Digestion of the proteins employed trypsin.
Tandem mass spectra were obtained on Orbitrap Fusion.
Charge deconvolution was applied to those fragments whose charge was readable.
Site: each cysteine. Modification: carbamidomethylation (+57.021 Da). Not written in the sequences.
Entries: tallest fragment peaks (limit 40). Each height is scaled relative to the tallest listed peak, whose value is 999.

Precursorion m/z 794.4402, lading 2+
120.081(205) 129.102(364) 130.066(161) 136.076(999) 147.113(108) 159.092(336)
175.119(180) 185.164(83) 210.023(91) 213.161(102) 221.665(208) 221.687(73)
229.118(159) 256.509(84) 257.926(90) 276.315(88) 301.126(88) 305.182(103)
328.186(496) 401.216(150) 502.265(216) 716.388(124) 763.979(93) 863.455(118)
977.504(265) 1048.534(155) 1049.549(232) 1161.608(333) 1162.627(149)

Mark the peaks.
ion	m/z
y1 +R	175.12
y3 +PE	401.22
y4 +T	502.27
y6 +TI	716.39
y7 +F	863.46
y8 +N	977.50
y9 +A	1048.53
y10 +L	1161.61
b3 +VDL	328.19
F immonium	120.08

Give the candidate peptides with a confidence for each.
VDLVLANFTITPER, 99%

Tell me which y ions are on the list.
y1, y3, y4, y6, y7, y8, y9 and y10.